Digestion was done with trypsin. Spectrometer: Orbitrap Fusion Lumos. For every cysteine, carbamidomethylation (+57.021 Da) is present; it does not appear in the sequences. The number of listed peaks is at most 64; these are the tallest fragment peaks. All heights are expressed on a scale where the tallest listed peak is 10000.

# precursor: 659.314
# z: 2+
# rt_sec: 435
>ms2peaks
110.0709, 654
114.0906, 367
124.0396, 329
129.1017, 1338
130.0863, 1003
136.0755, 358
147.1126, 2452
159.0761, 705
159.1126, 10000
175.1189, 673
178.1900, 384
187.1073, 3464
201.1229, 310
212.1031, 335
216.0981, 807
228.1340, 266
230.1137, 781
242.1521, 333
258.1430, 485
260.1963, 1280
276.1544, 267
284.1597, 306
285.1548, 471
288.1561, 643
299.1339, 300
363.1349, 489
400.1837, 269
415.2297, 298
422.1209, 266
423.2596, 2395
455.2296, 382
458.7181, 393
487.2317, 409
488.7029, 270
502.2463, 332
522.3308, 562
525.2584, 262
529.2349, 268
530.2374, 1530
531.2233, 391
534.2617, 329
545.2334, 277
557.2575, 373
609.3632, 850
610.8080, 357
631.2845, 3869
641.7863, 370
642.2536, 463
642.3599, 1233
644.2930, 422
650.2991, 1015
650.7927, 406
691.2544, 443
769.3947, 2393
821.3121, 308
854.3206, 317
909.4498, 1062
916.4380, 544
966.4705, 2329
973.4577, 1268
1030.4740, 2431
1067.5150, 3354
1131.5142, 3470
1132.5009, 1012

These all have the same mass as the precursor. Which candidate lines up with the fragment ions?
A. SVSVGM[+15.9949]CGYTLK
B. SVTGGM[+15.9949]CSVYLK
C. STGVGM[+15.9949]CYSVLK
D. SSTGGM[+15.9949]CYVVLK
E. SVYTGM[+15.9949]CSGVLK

B, which is SVTGGM[+15.9949]CSVYLK.

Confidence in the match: 0.99
Fragment matches: y1-H2O (129.1017), y1-NH3 (130.0863), immonium Y (136.0755), y1 (147.1126), int(TG) (159.0761), a2 (159.1126), b2 (187.1073), int(VT) (201.1229), int(TGG) (216.0981), y2 (260.1963), b3 (288.1561), int(TGGM[+15.9949]) (363.1349), int(GGM[+15.9949]C) (422.1209), y3 (423.2596), y8-CH4SO 2+ (455.2296), y7 2+ (458.7181), y8 2+ (487.2317), y4 (522.3308), b6-H2O (531.2233), y10-H2O 2+ (557.2575), y5 (609.3632), parent-H2O 2+ (650.2991), parent-NH3 2+ (650.7927), b7-H2O (691.2544), y6 (769.3947), y8-CH4SO (909.4498), y7 (916.4380), y9-CH4SO (966.4705), y8 (973.4577), y9 (1030.4740), y10 (1131.5142)